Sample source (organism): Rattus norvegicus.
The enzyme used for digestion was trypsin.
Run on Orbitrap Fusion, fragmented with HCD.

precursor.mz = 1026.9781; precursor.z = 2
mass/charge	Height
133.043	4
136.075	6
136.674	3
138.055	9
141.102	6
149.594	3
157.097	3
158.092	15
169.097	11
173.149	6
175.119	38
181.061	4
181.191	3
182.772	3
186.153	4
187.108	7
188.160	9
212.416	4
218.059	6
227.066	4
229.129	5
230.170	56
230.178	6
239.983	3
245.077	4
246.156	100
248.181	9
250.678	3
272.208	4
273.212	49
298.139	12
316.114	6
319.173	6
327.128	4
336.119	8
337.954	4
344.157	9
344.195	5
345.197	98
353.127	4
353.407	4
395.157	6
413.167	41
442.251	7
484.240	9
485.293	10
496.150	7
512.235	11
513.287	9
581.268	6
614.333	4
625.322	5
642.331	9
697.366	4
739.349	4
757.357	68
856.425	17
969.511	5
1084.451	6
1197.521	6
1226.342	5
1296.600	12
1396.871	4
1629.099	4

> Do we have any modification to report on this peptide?
Yes. Modification list: a TMT 6/10/11-plex tag on the N-terminus and carbamidomethylation on C11.

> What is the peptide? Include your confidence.
(+229.16)-DPAEDVINTQC(+57.02)GYDAR (0.99)

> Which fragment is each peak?
y1 = 175.119 | y2 = 246.156 | y5 = 581.268 | y9 = 1084.451 | y10 = 1197.521 | y11 = 1296.600 | b1 = 345.197 | b2 = 442.251 | b3 = 513.287 | b4 = 642.331 | b5 = 757.357 | b6 = 856.425 | b7 = 969.511 | y1-NH3 = 158.092 | y2-NH3 = 229.129 | y3-NH3 = 344.157 | b5-H2O = 739.349 | a3 = 485.293 | a4 = 614.333 | internal PA-CO = 141.102 | internal PA = 169.097 | internal C(+57.02)G = 218.059 | internal ED-H2O = 227.066 | internal ED = 245.077 | internal PAE = 298.139 | internal AED = 316.114 | internal GYD = 336.119 | internal PAED = 413.167 | internal C(+57.02)GYD = 496.150 | internal PAEDV = 512.235 | internal PAEDVI = 625.322 | imm. C(cam) = 133.043 | imm. Y = 136.075 | cleaved tag = 230.170

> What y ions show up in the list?
y1, y2, y5, y9, y10 and y11.

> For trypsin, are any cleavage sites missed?
None were missed.

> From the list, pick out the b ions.
b1, b2, b3, b4, b5, b6 and b7.

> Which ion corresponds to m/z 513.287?
The m/z 513.287 peak is b3, meaning the first 3 residues (DPA), charge 1+.